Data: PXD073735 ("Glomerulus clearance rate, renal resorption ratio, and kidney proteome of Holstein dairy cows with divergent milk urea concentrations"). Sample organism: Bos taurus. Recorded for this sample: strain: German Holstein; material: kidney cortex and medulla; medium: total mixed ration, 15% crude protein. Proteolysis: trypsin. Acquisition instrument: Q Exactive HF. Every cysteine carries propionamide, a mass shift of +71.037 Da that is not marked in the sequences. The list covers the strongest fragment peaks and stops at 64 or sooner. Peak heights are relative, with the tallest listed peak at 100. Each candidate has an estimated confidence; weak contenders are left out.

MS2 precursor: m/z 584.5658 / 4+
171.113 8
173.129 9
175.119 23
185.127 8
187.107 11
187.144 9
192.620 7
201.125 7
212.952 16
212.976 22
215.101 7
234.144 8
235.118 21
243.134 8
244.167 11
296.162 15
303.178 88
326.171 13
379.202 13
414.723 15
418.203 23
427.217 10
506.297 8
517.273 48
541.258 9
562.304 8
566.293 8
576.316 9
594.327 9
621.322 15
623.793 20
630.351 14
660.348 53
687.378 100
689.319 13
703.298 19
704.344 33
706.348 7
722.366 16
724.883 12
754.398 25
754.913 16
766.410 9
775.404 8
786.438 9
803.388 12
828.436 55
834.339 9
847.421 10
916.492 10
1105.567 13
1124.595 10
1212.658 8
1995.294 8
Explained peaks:
y(1) +R 175.119
y(2) +Q 303.178
y(3) +D 418.203
y(4) +V 517.273
y(5) +L 630.351
y(6) +G 687.378
y(7) +V 786.438
y(11) 1212.658
y(14)^2 +PPT 754.398
b(2) +PH 235.118
b(7) 660.348
b(8)^2 +P 379.202
b(9) +A 828.436
b(9)^2 414.723
b(12)^2 +PPT 562.304
b(15)^2 +PLD 724.883
b(16)^2 +T 775.404
b(12)-H2O 1105.567
b(16)-H2O^2 766.410
GL internal 171.113
TV-CO internal 173.129
VD-CO internal 187.107
TV internal 201.125
VD internal 215.101
PPT internal 296.162
PLD internal 326.171
TPLD internal 427.217
PPTPL internal 506.297
PPTPLD internal 621.322
Proposed peptide: PHPLTGGPAPPTPLDTVGLVDQR, secure, 99%
Calculated mass: 2334.2332 Da
Error: +0.4 ppm
Matched intensity: 68%
Bond coverage: 13 of 22
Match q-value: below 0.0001
From protein: Solute carrier family 34 member 3 (SLC34A3, G3MXY5)
Position in protein: 2-24
Organism: Bos taurus
Residues whose order the peaks leave open: P1-H2, P3-G7, P10-T12, P13-D15